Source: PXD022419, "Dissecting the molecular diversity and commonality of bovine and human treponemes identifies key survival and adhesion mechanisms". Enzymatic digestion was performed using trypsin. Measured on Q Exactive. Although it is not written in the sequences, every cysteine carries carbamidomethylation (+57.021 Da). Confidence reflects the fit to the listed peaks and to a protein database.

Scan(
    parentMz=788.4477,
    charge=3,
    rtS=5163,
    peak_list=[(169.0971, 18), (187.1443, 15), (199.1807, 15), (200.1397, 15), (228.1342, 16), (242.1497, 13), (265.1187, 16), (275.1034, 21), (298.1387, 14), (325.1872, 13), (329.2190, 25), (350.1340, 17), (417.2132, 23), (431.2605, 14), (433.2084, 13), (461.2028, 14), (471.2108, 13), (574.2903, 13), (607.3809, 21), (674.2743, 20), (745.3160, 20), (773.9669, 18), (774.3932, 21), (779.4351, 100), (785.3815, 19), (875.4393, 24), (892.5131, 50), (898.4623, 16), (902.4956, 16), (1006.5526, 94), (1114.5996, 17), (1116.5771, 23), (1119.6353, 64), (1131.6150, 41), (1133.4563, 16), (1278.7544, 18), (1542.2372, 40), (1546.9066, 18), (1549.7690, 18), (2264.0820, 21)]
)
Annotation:
187.14: y3^2 +LIK
607.38: y5 +FS
779.44: y7 +GD
892.51: y8 +I
1006.55: y9 +N
1119.64: y10 +I
329.22: b3 +SKI
902.50: b8
1131.62: b10 +QT
200.14: internal IN-28
228.13: internal IN
242.15: internal LQ
298.14: internal PEA
350.13: internal DFS
433.21: internal IGDF
461.20: internal PEAY
574.29: internal PEAYL
Likeliest peptide: SKIPEAYLQTIINIGDFSLIK
Estimated probability: 0.90
Other possibilities: none
Formula: C110H179N25O32
Calculated mass: 2362.3148 Da
Mass error: +2.7 ppm
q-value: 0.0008
From protein: AMP-binding enzyme (FUT82_16200, A0A0B7GZZ9)
Location: 120-140
Observed mass: 2362.321 Da
Residues the ladder does not order: S1-I3, P4-L8, Q9-T10, G15-D16, F17-S18, L19-K21
Another precursor seems to contribute: DPFDQAAMQEIIQTGMSNLPR, charge 3, m/z 788.04; its peaks: b6 674.27, b7 745.32, y7 774.39, y8 875.44, y10 1116.58, b10 1133.46